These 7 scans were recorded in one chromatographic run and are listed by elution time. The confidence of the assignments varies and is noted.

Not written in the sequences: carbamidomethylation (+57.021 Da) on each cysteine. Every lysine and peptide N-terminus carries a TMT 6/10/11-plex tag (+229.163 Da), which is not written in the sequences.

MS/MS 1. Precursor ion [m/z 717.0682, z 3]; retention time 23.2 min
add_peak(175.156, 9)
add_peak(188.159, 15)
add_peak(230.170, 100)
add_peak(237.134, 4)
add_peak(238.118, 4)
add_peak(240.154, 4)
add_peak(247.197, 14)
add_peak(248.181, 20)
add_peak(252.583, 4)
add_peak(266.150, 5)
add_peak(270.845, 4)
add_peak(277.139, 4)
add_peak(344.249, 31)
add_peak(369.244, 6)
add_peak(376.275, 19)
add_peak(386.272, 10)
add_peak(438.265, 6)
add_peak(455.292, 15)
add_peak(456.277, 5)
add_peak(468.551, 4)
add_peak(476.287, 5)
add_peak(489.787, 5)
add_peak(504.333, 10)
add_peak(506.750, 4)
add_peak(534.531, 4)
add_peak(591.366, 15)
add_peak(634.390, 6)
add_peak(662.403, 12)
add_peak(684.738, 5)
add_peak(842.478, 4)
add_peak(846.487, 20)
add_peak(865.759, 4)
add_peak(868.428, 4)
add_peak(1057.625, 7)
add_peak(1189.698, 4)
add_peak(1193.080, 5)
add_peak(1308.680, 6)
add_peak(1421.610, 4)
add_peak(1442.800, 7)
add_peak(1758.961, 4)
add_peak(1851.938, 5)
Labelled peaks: {"y1": 376.28, "y2": 504.33, "y3": 591.37, "y4": 662.40, "y6": 846.49, "b1": 386.27, "b2²⁺": 277.14, "b2-H3PO4": 455.29, "whole tag": 230.17}
What it could be:
1) RS(ph)PVSTRPLPSASQK (confidence 65%)
2) RSPVS(ph)TRPLPSASQK (confidence 20%)
3) RSPVST(ph)RPLPSASQK (confidence 10%)
Precursor neutral mass: 2148.183 Da

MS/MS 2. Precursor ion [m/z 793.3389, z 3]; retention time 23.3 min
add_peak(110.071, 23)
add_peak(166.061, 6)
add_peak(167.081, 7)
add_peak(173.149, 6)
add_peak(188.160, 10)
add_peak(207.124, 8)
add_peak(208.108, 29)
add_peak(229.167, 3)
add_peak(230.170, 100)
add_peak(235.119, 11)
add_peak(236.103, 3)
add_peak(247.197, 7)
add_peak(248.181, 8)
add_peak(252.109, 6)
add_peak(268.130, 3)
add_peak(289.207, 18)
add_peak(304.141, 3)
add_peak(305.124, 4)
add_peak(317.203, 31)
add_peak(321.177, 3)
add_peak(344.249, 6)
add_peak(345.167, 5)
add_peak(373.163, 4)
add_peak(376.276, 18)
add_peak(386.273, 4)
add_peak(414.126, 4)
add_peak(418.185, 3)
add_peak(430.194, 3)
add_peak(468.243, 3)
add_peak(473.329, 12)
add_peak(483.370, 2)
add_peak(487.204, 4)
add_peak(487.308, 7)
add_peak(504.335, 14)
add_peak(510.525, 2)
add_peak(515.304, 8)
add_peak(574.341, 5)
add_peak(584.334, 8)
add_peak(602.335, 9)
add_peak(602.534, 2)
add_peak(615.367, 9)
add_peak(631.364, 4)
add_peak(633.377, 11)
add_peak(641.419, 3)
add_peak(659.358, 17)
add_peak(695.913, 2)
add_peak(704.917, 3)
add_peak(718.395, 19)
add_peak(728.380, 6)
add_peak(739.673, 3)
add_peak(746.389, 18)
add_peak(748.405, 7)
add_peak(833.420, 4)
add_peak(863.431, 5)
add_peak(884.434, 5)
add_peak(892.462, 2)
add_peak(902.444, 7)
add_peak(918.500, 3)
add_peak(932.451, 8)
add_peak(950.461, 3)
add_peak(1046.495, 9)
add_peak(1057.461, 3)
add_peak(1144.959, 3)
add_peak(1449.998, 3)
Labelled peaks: {"y1": 376.28, "y2": 504.34, "y3": 633.38, "y4": 748.41, "y5": 863.43, "b1": 317.20, "b3": 515.30, "b4": 602.34, "b5": 659.36, "b6": 746.39, "b7": 833.42, "y3-H2O": 615.37, "y6-H3PO4": 932.45, "y7-H3PO4": 1046.50, "b6-H2O": 728.38, "b8-H3PO4": 902.44, "a1": 289.21, "a3": 487.31, "a4": 574.34, "a5": 631.36, "a6": 718.40, "int PH-CO": 207.12, "int PH": 235.12, "int HN": 252.11, "int PTSGS": 430.19, "imm(H)": 110.07, "whole tag": 230.17}
What it could be:
1) SPTSGSSS(ph)PHNS(ph)DDEQK (confidence 98%)
Explained intensity: 67%
Cleavages seen: 11 of 16
Precursor neutral mass: 2376.995 Da

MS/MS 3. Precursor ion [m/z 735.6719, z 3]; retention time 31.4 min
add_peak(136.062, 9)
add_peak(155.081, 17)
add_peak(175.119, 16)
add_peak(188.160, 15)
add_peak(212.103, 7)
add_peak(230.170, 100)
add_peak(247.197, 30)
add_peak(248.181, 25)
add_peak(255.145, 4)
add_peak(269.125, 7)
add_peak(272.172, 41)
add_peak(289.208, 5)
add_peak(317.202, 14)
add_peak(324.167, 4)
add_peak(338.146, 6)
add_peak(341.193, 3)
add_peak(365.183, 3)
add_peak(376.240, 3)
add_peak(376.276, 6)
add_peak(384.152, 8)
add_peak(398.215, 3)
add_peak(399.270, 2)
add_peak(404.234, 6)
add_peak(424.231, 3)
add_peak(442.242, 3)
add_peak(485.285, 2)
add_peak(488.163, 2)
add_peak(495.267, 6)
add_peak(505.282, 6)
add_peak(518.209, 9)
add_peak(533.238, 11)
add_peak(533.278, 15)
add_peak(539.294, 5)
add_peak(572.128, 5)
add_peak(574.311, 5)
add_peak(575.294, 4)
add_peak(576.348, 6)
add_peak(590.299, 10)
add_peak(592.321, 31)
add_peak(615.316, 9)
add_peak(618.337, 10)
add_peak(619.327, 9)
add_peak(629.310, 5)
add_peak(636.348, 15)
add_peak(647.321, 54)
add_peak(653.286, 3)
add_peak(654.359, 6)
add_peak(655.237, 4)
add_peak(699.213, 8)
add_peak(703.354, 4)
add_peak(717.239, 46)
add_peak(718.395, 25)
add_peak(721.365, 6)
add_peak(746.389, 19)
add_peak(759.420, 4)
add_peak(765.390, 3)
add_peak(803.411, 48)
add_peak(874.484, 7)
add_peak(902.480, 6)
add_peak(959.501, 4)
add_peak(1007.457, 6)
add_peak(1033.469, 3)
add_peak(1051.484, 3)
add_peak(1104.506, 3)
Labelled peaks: {"y1": 175.12, "y2": 272.17, "y9²⁺": 518.21, "b1": 317.20, "b2": 404.23, "b3": 533.28, "b4": 590.30, "b5": 647.32, "b6": 746.39, "b7": 803.41, "b8": 902.48, "b9": 959.50, "y2-NH3": 255.15, "y3-H3PO4": 341.19, "y4-H3PO4": 442.24, "y5-H3PO4": 539.29, "y6-H3PO4": 636.35, "y7-H3PO4": 765.39, "y11-H3PO4": 1051.48, "b5-H2O": 629.31, "a1": 289.21, "a2": 376.24, "a3": 505.28, "a5": 619.33, "a6": 718.40, "a8": 874.48, "int GPG": 212.10, "int GPGG": 269.13, "int PGGGD": 384.15, "whole tag": 230.17}
What it could be:
1) SSEGGVGVGPGGGDEPPTS(ph)PR (confidence 95%)
Explained intensity: 60%
Cleavages seen: 12 of 20
Precursor neutral mass: 2203.994 Da

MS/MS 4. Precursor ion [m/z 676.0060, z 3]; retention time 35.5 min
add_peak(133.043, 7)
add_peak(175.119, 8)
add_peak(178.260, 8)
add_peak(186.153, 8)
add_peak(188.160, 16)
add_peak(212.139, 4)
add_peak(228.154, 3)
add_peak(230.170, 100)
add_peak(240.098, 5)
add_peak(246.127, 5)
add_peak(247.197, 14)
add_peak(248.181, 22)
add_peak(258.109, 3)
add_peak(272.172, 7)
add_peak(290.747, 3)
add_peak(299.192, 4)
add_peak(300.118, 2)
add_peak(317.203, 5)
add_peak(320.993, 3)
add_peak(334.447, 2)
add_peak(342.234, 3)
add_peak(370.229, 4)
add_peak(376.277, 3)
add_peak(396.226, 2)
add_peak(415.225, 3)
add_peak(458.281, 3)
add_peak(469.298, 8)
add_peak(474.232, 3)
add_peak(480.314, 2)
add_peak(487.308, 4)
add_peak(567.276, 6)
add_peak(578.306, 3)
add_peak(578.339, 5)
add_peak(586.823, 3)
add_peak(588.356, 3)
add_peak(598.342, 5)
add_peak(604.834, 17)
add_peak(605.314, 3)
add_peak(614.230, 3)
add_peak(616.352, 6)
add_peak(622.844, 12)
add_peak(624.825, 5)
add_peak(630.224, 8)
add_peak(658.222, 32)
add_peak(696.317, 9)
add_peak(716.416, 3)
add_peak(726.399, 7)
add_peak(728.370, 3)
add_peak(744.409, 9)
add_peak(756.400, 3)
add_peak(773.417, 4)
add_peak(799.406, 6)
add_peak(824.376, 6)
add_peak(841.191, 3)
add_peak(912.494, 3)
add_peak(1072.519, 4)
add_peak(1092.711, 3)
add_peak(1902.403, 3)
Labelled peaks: {"y1": 175.12, "y2": 272.17, "y5": 616.35, "b3": 567.28, "b4": 696.32, "b5": 824.38, "y6-NH3": 728.37, "y7-NH3": 799.41, "y8-NH3": 912.49, "y9-NH3": 1072.52, "b2-H3PO4": 370.23, "b3-H3PO4": 469.30, "b4-H3PO4": 598.34, "b5-H3PO4": 726.40, "imm(C(cam))": 133.04, "whole tag": 230.17}
What it could be:
1) S(ph)AVEQLCLAESTRPR (confidence 99%)
Explained intensity: 43%
Cleavages seen: 6 of 14
Precursor neutral mass: 2024.996 Da

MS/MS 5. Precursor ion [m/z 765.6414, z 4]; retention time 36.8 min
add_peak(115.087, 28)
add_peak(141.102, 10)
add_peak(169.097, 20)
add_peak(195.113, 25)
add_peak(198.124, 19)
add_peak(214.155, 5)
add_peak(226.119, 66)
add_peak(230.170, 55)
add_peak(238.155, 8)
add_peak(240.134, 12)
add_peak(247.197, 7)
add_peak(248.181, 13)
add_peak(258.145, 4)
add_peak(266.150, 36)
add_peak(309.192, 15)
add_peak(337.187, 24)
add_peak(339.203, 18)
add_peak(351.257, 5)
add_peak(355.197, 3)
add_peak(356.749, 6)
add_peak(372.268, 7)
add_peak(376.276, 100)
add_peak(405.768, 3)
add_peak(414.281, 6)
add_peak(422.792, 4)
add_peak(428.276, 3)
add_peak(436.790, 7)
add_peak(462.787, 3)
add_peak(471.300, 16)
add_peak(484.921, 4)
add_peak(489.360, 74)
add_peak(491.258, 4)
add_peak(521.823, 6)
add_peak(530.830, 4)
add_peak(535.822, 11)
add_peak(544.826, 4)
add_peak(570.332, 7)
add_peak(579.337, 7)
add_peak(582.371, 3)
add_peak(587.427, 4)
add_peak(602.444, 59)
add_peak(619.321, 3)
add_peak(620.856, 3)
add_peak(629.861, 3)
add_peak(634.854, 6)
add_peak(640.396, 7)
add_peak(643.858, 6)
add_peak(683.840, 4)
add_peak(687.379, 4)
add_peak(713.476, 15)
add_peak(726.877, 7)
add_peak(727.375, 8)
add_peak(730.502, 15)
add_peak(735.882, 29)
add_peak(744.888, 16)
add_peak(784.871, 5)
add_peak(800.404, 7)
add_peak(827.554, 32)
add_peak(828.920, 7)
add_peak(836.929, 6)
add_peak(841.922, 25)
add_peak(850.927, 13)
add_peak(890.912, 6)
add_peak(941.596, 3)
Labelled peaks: {"y1": 376.28, "y2": 489.36, "y3": 602.44, "y4": 730.50, "y5": 827.55, "y5²⁺": 414.28, "y9²⁺": 582.37, "b1": 587.43, "b2²⁺": 372.27, "b3²⁺": 436.79, "y4-NH3": 713.48, "y5-NH3²⁺": 405.77, "b3-NH3²⁺": 428.28, "b4-H3PO4": 941.60, "b4-H3PO4²⁺": 471.30, "b5-H3PO4²⁺": 535.82, "b6-H3PO4²⁺": 579.34, "b6-H2O²⁺": 619.32, "b7-H3PO4²⁺": 643.86, "b7-H2O²⁺": 683.84, "b8-H3PO4²⁺": 687.38, "b9-H3PO4²⁺": 744.89, "b9-H2O²⁺": 784.87, "int PA-CO": 141.10, "int PA": 169.10, "int PP": 195.11, "int PQ-CO": 198.12, "int PQ": 226.12, "int PAA": 240.13, "int PPA": 266.15, "int PPAA": 337.19, "int PQL": 339.20, "whole tag": 230.17}
What it could be:
1) KRES(ph)ESESDET(ph)PPAAPQLIK (confidence 90%)
Explained intensity: 73%
Cleavages seen: 9 of 19
Precursor neutral mass: 3058.536 Da

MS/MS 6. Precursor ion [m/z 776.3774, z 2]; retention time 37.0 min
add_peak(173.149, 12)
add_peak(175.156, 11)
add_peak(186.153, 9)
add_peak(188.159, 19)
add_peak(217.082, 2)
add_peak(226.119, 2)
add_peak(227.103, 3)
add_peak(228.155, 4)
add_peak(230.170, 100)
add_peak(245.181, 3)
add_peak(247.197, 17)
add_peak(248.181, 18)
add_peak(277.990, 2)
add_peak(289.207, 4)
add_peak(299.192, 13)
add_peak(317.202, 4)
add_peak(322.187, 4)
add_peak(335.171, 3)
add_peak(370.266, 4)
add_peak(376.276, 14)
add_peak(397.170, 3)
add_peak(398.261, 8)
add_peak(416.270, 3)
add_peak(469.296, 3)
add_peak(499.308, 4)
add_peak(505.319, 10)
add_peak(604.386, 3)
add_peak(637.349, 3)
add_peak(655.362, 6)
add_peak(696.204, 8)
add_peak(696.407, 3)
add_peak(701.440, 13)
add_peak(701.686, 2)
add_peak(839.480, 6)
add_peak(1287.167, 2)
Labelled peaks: {"y1": 376.28, "y2": 505.32, "y3": 604.39, "y4": 701.44, "b1": 317.20, "b2": 416.27, "b2-H2O": 398.26, "b3-H3PO4": 499.31, "a1": 289.21, "whole tag": 230.17}
What it could be:
1) SVT(ph)SS(ph)PVEK (confidence 45%)
2) SVTS(ph)S(ph)PVEK (confidence 15%)
3) SVT(ph)S(ph)SPVEK (confidence 15%)
4) S(ph)VTSS(ph)PVEK (confidence 15%)
Precursor neutral mass: 1550.740 Da

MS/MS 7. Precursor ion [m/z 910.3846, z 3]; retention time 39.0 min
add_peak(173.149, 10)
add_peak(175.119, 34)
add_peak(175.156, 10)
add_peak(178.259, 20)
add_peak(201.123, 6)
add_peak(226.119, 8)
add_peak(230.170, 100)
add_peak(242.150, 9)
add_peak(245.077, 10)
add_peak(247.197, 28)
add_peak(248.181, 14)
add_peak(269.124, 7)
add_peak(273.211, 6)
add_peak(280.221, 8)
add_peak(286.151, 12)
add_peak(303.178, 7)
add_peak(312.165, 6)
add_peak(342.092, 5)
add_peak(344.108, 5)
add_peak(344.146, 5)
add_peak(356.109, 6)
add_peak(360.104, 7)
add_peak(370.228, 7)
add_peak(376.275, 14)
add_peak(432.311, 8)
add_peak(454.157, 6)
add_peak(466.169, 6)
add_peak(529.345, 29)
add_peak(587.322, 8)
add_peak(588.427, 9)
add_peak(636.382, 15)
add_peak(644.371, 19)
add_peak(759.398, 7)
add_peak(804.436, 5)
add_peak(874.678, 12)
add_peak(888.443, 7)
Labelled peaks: {"y1": 175.12, "y2": 303.18, "y4": 529.35, "y5": 644.37, "y6": 759.40, "y7": 888.44, "y2-NH3": 286.15, "int DDE-H2O": 342.09, "int DDL": 344.15, "int DDE": 360.10, "whole tag": 230.17}
What it could be:
1) KTSS(ph)DDES(ph)EEDEDDLLQR (confidence 25%)
2) KTS(ph)SDDES(ph)EEDEDDLLQR (confidence 20%)
3) KTS(ph)S(ph)DDESEEDEDDLLQR (confidence 15%)
4) KT(ph)SSDDES(ph)EEDEDDLLQR (confidence 10%)
Precursor neutral mass: 2728.132 Da

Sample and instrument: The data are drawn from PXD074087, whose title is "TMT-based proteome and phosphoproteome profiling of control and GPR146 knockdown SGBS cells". The biological material was derived from Homo sapiens. Urea lysis, TCEP/chloroacetamide, Lys-C/trypsin digestion, HLB desalting; TiO2 phosphopeptide enrichment; TMT6plex labelling, pooling, high-pH RP fractionation; nLC1000 with 50 cm EasySpray C18, 70 min gradient, Orbitrap Fusion Lumos DDA positive mode, HCD. The sample: strain: SGBS; material: preadipocyte cells; extract: TiO2-enriched phosphopeptides; multiplexed conditions: control and GPR146 knockdown, 3 replicates each. The digestion used trypsin. Which instrument and fragmentation? Orbitrap Fusion Lumos and HCD.